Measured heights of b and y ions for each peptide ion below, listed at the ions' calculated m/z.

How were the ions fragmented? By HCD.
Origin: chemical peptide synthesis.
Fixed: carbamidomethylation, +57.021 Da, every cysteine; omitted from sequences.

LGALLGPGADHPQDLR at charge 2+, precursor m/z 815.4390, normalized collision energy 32
	m/z=171.113 | relInt=24 | id=b2
	m/z=175.119 | relInt=17 | id=y1
	m/z=242.150 | relInt=72 | id=b3
	m/z=288.203 | relInt=66 | id=y2
	m/z=355.234 | relInt=29 | id=b4
	m/z=553.273 | relInt=16 | id=y10^2
	m/z=581.784 | relInt=35 | id=y11^2
	m/z=628.341 | relInt=37 | id=y5
	m/z=638.326 | relInt=26 | id=y12^2
	m/z=765.400 | relInt=80 | id=y6
	m/z=1008.486 | relInt=15 | id=y9
	m/z=1105.538 | relInt=63 | id=y10
	m/z=1162.560 | relInt=100 | id=y11
	m/z=1275.644 | relInt=37 | id=y12
	m/z=1342.675 | relInt=23 | id=b14

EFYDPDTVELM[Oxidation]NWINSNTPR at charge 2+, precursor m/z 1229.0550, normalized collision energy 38
	m/z=175.119 | relInt=38 | id=y1
	m/z=272.172 | relInt=83 | id=y2
	m/z=277.118 | relInt=38 | id=b2
	m/z=373.219 | relInt=15 | id=y3
	m/z=487.262 | relInt=27 | id=y4
	m/z=574.294 | relInt=39 | id=y5
	m/z=688.337 | relInt=100 | id=y6
	m/z=801.421 | relInt=69 | id=y7
	m/z=987.501 | relInt=31 | id=y8
	m/z=1101.544 | relInt=49 | id=y9
	m/z=1248.579 | relInt=13 | id=y10
	m/z=1361.663 | relInt=11 | id=y11

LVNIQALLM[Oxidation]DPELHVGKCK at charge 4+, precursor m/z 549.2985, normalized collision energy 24
	m/z=147.113 | relInt=4 | id=y1
	m/z=213.160 | relInt=22 | id=b2
	m/z=307.143 | relInt=4 | id=y2
	m/z=327.203 | relInt=10 | id=b3
	m/z=356.527 | relInt=3 | id=y9^3
	m/z=421.239 | relInt=3 | id=y7^2
	m/z=440.287 | relInt=10 | id=b4
	m/z=443.881 | relInt=13 | id=y11^3
	m/z=481.576 | relInt=26 | id=y12^3
	m/z=492.260 | relInt=5 | id=y4
	m/z=519.271 | relInt=15 | id=y13^3
	m/z=534.287 | relInt=50 | id=y9^2
	m/z=542.950 | relInt=4 | id=y14^3
	m/z=568.345 | relInt=7 | id=b5
	m/z=591.800 | relInt=30 | id=y10^2
	m/z=623.330 | relInt=11 | id=y16^3
	m/z=639.382 | relInt=47 | id=b6
	m/z=661.345 | relInt=16 | id=y17^3
	m/z=665.318 | relInt=100 | id=y11^2
	m/z=694.368 | relInt=8 | id=y18^3
	m/z=721.860 | relInt=90 | id=y12^2
	m/z=752.466 | relInt=23 | id=b7
	m/z=778.402 | relInt=18 | id=y13^2
	m/z=813.921 | relInt=25 | id=y14^2
	m/z=865.551 | relInt=4 | id=b8
	m/z=877.950 | relInt=16 | id=y15^2
	m/z=1067.567 | relInt=6 | id=y9

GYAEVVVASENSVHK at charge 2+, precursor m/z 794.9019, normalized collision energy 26
	m/z=147.113 | relInt=7 | id=y1
	m/z=221.092 | relInt=15 | id=b2
	m/z=284.172 | relInt=16 | id=y2
	m/z=292.129 | relInt=18 | id=b3
	m/z=383.240 | relInt=3 | id=y3
	m/z=421.172 | relInt=37 | id=b4
	m/z=470.272 | relInt=5 | id=y4
	m/z=520.240 | relInt=48 | id=b5
	m/z=535.285 | relInt=3 | id=y10^2
	m/z=584.315 | relInt=8 | id=y5
	m/z=584.820 | relInt=7 | id=y11^2
	m/z=619.309 | relInt=45 | id=b6
	m/z=649.341 | relInt=11 | id=y12^2
	m/z=684.859 | relInt=17 | id=y13^2
	m/z=713.358 | relInt=11 | id=y6
	m/z=718.377 | relInt=18 | id=b7
	m/z=766.391 | relInt=2 | id=y14^2
	m/z=789.414 | relInt=13 | id=b8
	m/z=800.390 | relInt=61 | id=y7
	m/z=871.427 | relInt=100 | id=y8
	m/z=876.446 | relInt=3 | id=b9
	m/z=970.495 | relInt=96 | id=y9
	m/z=1069.564 | relInt=89 | id=y10
	m/z=1168.632 | relInt=30 | id=y11
	m/z=1206.564 | relInt=2 | id=b12
	m/z=1297.675 | relInt=6 | id=y12
	m/z=1305.632 | relInt=2 | id=b13
	m/z=1368.712 | relInt=3 | id=y13
	m/z=1442.691 | relInt=4 | id=b14

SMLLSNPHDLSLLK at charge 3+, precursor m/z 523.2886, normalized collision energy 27
	m/z=147.113 | relInt=13 | id=y1
	m/z=219.080 | relInt=68 | id=b2
	m/z=260.197 | relInt=6 | id=y2
	m/z=332.164 | relInt=18 | id=b3
	m/z=373.281 | relInt=2 | id=y3
	m/z=413.245 | relInt=9 | id=y7^2
	m/z=445.248 | relInt=2 | id=b4
	m/z=460.313 | relInt=3 | id=y4
	m/z=461.771 | relInt=29 | id=y8^2
	m/z=518.793 | relInt=13 | id=y9^2
	m/z=562.309 | relInt=58 | id=y10^2
	m/z=573.397 | relInt=5 | id=y5
	m/z=618.851 | relInt=68 | id=y11^2
	m/z=675.393 | relInt=100 | id=y12^2
	m/z=688.424 | relInt=6 | id=y6
	m/z=740.913 | relInt=2 | id=y13^2
	m/z=825.483 | relInt=6 | id=y7
	m/z=922.536 | relInt=30 | id=y8
	m/z=1036.579 | relInt=3 | id=y9
	m/z=1123.611 | relInt=13 | id=y10
	m/z=1236.695 | relInt=1 | id=y11

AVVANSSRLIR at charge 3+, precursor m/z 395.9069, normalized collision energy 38
	m/z=171.113 | relInt=67 | id=b2
	m/z=175.119 | relInt=86 | id=y1
	m/z=270.181 | relInt=2 | id=b3
	m/z=279.198 | relInt=2 | id=y4^2
	m/z=288.203 | relInt=11 | id=y2
	m/z=322.714 | relInt=5 | id=y5^2
	m/z=341.218 | relInt=1 | id=b4
	m/z=366.230 | relInt=9 | id=y6^2
	m/z=401.287 | relInt=17 | id=y3
	m/z=423.251 | relInt=20 | id=y7^2
	m/z=449.759 | relInt=6 | id=b9^2
	m/z=458.770 | relInt=85 | id=y8^2
	m/z=508.304 | relInt=100 | id=y9^2
	m/z=557.838 | relInt=4 | id=y10^2
	m/z=629.325 | relInt=3 | id=b7
	m/z=644.420 | relInt=1 | id=y5
	m/z=731.452 | relInt=1 | id=y6
	m/z=845.495 | relInt=2 | id=y7
	m/z=898.510 | relInt=1 | id=b9
	m/z=916.532 | relInt=2 | id=y8

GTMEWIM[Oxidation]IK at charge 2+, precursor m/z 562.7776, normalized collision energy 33
	m/z=147.113 | relInt=14 | id=y1
	m/z=159.076 | relInt=21 | id=b2
	m/z=260.197 | relInt=17 | id=y2
	m/z=290.117 | relInt=4 | id=b3
	m/z=353.701 | relInt=3 | id=y5^2
	m/z=407.232 | relInt=61 | id=y3
	m/z=419.159 | relInt=7 | id=b4
	m/z=483.743 | relInt=3 | id=y7^2
	m/z=520.316 | relInt=60 | id=y4
	m/z=605.239 | relInt=4 | id=b5
	m/z=706.396 | relInt=100 | id=y5
	m/z=718.323 | relInt=1 | id=b6
	m/z=835.438 | relInt=67 | id=y6
	m/z=966.479 | relInt=24 | id=y7

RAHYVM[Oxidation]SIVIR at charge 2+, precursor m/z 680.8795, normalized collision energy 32
	m/z=175.119 | relInt=100 | id=y1
	m/z=228.146 | relInt=6 | id=b2
	m/z=288.203 | relInt=6 | id=y2
	m/z=314.172 | relInt=3 | id=b5^2
	m/z=365.204 | relInt=6 | id=b3
	m/z=387.271 | relInt=5 | id=y3
	m/z=387.689 | relInt=5 | id=b6^2
	m/z=431.205 | relInt=10 | id=b7^2
	m/z=487.747 | relInt=9 | id=b8^2
	m/z=500.355 | relInt=4 | id=y4
	m/z=528.268 | relInt=7 | id=b4
	m/z=537.282 | relInt=6 | id=b9^2
	m/z=567.310 | relInt=4 | id=y9^2
	m/z=587.388 | relInt=5 | id=y5
	m/z=602.829 | relInt=4 | id=y10^2
	m/z=627.336 | relInt=8 | id=b5
	m/z=833.491 | relInt=6 | id=y7
	m/z=974.488 | relInt=7 | id=b8
	m/z=996.555 | relInt=7 | id=y8
	m/z=1073.556 | relInt=9 | id=b9
	m/z=1186.640 | relInt=9 | id=b10
	m/z=1204.651 | relInt=6 | id=y10

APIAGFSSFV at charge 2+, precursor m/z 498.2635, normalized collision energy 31
	m/z=118.086 | relInt=100 | id=y1
	m/z=169.097 | relInt=14 | id=b2
	m/z=265.155 | relInt=41 | id=y2
	m/z=282.181 | relInt=24 | id=b3
	m/z=353.218 | relInt=19 | id=b4
	m/z=410.240 | relInt=15 | id=b5
	m/z=557.308 | relInt=24 | id=b6
	m/z=644.340 | relInt=9 | id=b7
	m/z=731.372 | relInt=21 | id=b8
	m/z=878.441 | relInt=5 | id=b9

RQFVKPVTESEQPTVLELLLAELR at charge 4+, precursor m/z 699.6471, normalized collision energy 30
	m/z=175.119 | relInt=10 | id=y1
	m/z=288.203 | relInt=27 | id=y2
	m/z=417.246 | relInt=30 | id=y3
	m/z=488.283 | relInt=92 | id=y4
	m/z=531.304 | relInt=11 | id=b4
	m/z=543.286 | relInt=17 | id=b14^3
	m/z=576.309 | relInt=10 | id=b15^3
	m/z=601.367 | relInt=100 | id=y5
	m/z=614.004 | relInt=17 | id=b16^3
	m/z=651.346 | relInt=14 | id=b11^2
	m/z=657.018 | relInt=10 | id=b17^3
	m/z=659.399 | relInt=8 | id=b5
	m/z=694.713 | relInt=5 | id=b18^3
	m/z=714.451 | relInt=64 | id=y6
	m/z=814.426 | relInt=38 | id=b14^2
	m/z=827.535 | relInt=39 | id=y7
	m/z=863.960 | relInt=68 | id=b15^2
	m/z=920.502 | relInt=14 | id=b16^2
	m/z=920.507 | relInt=14 | id=y16^2
	m/z=956.568 | relInt=30 | id=b8
	m/z=956.578 | relInt=30 | id=y8
	m/z=985.023 | relInt=64 | id=b17^2
	m/z=1041.565 | relInt=20 | id=b18^2
	m/z=1069.662 | relInt=22 | id=y9
	m/z=1098.107 | relInt=6 | id=b19^2
	m/z=1168.730 | relInt=8 | id=y10

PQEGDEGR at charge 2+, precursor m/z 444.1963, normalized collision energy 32
	m/z=226.119 | relInt=54 | id=b2
	m/z=361.183 | relInt=28 | id=y3
	m/z=533.231 | relInt=26 | id=y5
	m/z=662.274 | relInt=89 | id=y6
	m/z=790.333 | relInt=100 | id=y7

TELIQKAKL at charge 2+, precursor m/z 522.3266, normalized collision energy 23
	m/z=132.102 | relInt=4 | id=y1
	m/z=231.098 | relInt=100 | id=b2
	m/z=260.197 | relInt=15 | id=y2
	m/z=331.234 | relInt=8 | id=y3
	m/z=344.182 | relInt=55 | id=b3
	m/z=350.739 | relInt=1 | id=y6^2
	m/z=407.281 | relInt=53 | id=y7^2
	m/z=456.779 | relInt=49 | id=b8^2
	m/z=459.329 | relInt=15 | id=y4
	m/z=471.803 | relInt=13 | id=y8^2
	m/z=585.324 | relInt=6 | id=b5
	m/z=587.388 | relInt=41 | id=y5
	m/z=700.472 | relInt=45 | id=y6
	m/z=713.419 | relInt=3 | id=b6
	m/z=784.456 | relInt=24 | id=b7
	m/z=813.556 | relInt=64 | id=y7
	m/z=912.551 | relInt=4 | id=b8
	m/z=942.598 | relInt=1 | id=y8

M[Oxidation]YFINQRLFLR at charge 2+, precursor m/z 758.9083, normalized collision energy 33
	m/z=175.119 | relInt=100 | id=y1
	m/z=288.203 | relInt=7 | id=y2
	m/z=311.106 | relInt=26 | id=b2
	m/z=435.271 | relInt=14 | id=y3
	m/z=458.174 | relInt=23 | id=b3
	m/z=473.783 | relInt=10 | id=y7^2
	m/z=530.325 | relInt=9 | id=y8^2
	m/z=548.355 | relInt=13 | id=y4
	m/z=603.859 | relInt=8 | id=y9^2
	m/z=685.391 | relInt=15 | id=y10^2
	m/z=1342.698 | relInt=10 | id=b10

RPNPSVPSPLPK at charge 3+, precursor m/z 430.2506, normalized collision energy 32
	m/z=147.113 | relInt=31 | id=y1
	m/z=227.655 | relInt=4 | id=y4^2
	m/z=233.132 | relInt=6 | id=b4^2
	m/z=244.166 | relInt=100 | id=y2
	m/z=254.161 | relInt=41 | id=b2
	m/z=276.648 | relInt=5 | id=b5^2
	m/z=319.697 | relInt=32 | id=y6^2
	m/z=357.250 | relInt=6 | id=y3
	m/z=368.204 | relInt=73 | id=b3
	m/z=418.225 | relInt=2 | id=b8^2
	m/z=454.302 | relInt=46 | id=y4
	m/z=465.257 | relInt=1 | id=b4
	m/z=541.334 | relInt=22 | id=y5
	m/z=552.289 | relInt=73 | id=b5
	m/z=638.387 | relInt=90 | id=y6
	m/z=651.357 | relInt=25 | id=b6
	m/z=737.456 | relInt=6 | id=y7